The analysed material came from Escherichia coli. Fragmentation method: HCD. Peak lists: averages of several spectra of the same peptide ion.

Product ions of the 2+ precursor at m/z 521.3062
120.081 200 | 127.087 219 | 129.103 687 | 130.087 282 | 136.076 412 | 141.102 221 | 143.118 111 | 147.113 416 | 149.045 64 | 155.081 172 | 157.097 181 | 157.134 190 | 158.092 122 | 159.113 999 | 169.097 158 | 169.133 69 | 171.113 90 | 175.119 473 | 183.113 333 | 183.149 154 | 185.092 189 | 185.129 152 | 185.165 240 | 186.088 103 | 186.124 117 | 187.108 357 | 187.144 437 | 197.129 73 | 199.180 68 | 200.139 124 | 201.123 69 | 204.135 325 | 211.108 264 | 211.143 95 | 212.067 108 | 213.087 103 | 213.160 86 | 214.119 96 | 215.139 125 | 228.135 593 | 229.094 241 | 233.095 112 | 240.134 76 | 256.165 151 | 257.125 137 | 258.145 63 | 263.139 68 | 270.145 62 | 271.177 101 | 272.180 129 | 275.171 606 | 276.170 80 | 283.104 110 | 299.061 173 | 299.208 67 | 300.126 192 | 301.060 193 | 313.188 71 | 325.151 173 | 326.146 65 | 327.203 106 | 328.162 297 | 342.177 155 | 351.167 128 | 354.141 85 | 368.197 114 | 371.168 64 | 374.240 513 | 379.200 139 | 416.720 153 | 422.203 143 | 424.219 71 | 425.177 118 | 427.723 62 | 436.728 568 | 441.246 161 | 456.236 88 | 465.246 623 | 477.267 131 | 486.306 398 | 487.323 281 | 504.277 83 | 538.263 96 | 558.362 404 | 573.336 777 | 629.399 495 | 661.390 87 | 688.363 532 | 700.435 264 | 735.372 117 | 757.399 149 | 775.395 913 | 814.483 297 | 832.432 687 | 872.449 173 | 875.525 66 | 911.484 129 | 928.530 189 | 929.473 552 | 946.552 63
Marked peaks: 147.113: y1; 204.135: y2; 275.171: y3; 374.240: y4; 487.323: y5; 558.362: y6; 629.399: y7; 700.435: y8; 814.483: y9; 928.530: y10; 228.135: b2; 342.177: b3; 129.103: y1-18; 130.087: y1-17; 186.124: y2-18; 187.108: y2-17; 258.145: y3-17; 211.108: b2-17; 325.151: b3-17; 538.263: b6-17; 200.139: a2; 214.119: int. AAA; 256.165: int. AAI; 257.125: int. NAA; 300.126: int. NNA; 327.203: int. AAAI; 328.162: int. NAAA; 371.168: int. NNAA; 276.170: y3 iso1
Suggested sequence: INNAAAIVAGK
Probability: 0.99
Alternative assignments: none in contention
Molecular formula: C45H80N14O14; Matched intensity: 35%; Bond coverage: 10 of 10; Residues whose order the peaks leave open: none